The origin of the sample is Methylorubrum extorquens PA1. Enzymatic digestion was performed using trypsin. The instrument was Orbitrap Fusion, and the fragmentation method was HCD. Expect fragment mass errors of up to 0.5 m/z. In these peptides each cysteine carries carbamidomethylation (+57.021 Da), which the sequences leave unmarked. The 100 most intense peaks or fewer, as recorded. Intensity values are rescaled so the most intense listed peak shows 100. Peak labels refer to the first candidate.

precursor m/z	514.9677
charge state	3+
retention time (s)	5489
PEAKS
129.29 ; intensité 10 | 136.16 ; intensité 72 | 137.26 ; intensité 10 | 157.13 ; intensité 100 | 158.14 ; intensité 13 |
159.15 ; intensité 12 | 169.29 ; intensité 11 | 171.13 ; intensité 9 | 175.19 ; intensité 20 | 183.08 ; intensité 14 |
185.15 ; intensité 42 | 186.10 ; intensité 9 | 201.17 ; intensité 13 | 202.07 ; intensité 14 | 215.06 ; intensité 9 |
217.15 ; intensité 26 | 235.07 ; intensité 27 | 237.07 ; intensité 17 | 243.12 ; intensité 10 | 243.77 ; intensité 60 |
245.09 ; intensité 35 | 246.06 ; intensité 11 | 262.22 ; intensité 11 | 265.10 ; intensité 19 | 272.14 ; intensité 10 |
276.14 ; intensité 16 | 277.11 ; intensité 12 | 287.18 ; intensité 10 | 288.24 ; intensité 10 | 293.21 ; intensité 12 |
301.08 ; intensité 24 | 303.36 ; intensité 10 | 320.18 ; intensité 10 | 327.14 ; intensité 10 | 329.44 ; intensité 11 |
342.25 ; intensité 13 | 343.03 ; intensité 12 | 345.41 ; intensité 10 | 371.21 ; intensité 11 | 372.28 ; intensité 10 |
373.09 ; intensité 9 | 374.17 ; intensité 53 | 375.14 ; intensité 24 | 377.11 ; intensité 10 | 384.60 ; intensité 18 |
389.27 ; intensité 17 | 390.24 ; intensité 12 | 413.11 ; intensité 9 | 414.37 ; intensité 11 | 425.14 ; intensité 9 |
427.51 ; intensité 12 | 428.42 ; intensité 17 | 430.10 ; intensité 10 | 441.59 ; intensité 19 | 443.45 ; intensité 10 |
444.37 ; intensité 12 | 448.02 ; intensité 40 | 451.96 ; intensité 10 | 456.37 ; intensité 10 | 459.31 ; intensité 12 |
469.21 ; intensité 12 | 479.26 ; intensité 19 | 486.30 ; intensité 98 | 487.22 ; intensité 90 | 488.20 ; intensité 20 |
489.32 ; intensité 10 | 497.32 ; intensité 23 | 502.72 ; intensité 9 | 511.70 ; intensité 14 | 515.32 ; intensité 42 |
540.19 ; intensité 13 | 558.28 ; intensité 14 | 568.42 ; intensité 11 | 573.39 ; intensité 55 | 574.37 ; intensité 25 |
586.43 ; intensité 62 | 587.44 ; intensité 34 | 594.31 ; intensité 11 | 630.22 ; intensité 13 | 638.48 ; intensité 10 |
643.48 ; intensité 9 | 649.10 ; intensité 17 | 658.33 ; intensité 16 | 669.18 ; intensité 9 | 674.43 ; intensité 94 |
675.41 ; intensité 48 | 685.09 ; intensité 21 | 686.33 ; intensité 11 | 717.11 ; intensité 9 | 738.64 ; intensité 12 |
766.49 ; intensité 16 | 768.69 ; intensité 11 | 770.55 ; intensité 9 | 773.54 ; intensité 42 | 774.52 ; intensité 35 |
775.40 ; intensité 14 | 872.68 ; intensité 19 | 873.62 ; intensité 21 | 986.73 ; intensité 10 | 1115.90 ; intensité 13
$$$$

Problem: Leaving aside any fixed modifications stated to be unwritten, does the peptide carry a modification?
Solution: Negative.

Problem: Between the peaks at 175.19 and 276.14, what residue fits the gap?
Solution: Gap: 100.95 | Match: threonine (T) | Residue mass: 101.05

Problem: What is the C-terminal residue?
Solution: Arginine (R).

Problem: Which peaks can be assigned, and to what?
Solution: {"175.19": "y1 +R", "276.14": "y2 +T", "389.27": "y3 +L", "486.30": "y4 +P", "243.77": "y4^2", "573.39": "y5 +S", "674.43": "y6 +T", "773.54": "y7 +V", "185.15": "b2 +AI", "770.55": "b7", "685.09": "b13^2", "157.13": "a2 or y1-18", "558.28": "b5 or y10^2", "574.37": "y5 isotope", "675.41": "y6 isotope"}

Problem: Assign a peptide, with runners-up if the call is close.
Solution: AIPFELVVTSPLTR
Match probability: 0.99
Alternatives: none